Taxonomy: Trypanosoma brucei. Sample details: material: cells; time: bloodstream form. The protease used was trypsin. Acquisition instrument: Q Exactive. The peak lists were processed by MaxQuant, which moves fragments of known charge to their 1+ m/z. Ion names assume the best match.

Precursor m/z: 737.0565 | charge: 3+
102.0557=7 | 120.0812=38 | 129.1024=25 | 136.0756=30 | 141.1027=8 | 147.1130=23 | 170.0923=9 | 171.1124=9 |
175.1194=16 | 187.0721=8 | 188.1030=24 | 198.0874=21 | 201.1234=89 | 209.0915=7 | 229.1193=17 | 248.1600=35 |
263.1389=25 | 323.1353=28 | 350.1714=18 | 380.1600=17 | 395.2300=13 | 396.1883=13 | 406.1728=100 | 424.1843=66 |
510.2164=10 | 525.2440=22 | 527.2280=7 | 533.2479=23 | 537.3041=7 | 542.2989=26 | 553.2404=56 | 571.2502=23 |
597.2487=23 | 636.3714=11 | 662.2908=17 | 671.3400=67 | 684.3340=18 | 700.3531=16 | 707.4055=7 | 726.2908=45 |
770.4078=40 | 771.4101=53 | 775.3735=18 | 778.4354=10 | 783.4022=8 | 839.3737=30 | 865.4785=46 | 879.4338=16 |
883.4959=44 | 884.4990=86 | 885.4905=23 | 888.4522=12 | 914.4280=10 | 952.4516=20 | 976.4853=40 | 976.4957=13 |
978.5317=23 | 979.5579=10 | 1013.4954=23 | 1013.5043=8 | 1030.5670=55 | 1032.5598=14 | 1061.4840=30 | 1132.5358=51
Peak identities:
b10	1132.5358
y9	865.4785
imm. F	120.0812
imm. Y	136.0756
b9	1061.4840
y1-H2O	129.1024
y1	147.1130
y6	636.3714
y8	778.4354
b8-H2O	914.4280
y7	707.4055
imm. E	102.0557
y5	537.3041
Best match: PPIYFQEGEAVLSAAVGSFVK, probability 0.90
Mods: none | Monoisotopic mass: 2208.1467 Da | Error: +0.5 ppm | Explained intensity: 17% | Source protein: Uncharacterized protein (Tb07.21H15.460, Q57XR8) | Taxon: Trypanosoma brucei | Specificity: one end was not made by the enzyme | Residues whose order the peaks leave open: P1-E9, V11-L12, G17-V20